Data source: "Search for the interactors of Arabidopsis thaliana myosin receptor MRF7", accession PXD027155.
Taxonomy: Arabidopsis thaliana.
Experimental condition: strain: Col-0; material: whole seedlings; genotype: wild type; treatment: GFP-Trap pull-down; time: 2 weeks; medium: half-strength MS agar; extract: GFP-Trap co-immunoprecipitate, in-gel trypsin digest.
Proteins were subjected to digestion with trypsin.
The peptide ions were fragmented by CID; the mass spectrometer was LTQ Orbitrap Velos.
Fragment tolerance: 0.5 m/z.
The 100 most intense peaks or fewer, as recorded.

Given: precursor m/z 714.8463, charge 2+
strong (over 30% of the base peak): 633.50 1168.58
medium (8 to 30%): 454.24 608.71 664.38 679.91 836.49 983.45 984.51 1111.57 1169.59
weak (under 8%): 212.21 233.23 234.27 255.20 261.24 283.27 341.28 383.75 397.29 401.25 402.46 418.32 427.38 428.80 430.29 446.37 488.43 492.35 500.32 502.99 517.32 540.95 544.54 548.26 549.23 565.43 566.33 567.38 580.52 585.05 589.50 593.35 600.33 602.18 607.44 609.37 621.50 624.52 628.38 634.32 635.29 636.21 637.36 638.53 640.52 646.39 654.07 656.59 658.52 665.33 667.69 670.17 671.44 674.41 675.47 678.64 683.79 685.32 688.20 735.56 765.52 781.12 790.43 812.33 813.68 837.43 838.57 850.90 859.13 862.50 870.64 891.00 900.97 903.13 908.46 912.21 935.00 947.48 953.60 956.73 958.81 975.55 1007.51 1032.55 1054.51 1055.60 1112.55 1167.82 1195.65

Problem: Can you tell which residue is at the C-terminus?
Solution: K, lysine.

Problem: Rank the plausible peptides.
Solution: YPGGAFD[Carbamidomethyl]PLGYSK, good

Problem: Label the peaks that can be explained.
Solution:
- y2, 234.27
- y3, 397.29
- y4, 454.24
- y5, 567.38
- y6, 664.38
- y7, 836.49
- y8, 983.45
- y9, 1054.51
- y10, 1111.57
- y11, 1168.58
- y12 2+, 633.50
- b2, 261.24
- b6, 593.35
- b9, 975.55
- b10, 1032.55
- b11, 1195.65
- y6-H2O, 646.39
- a2, 233.23
- a5, 418.32
- y6 13C, 665.33
- y7 13C, 837.43
- y8 13C, 984.51
- y9 13C, 1055.60
- y10 13C, 1112.55
- y11 13C, 1169.59

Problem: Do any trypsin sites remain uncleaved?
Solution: None.

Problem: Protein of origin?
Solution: Chlorophyll a-b binding protein 6, chloroplastic (LHCA1, Q01667), residues 167 to 179.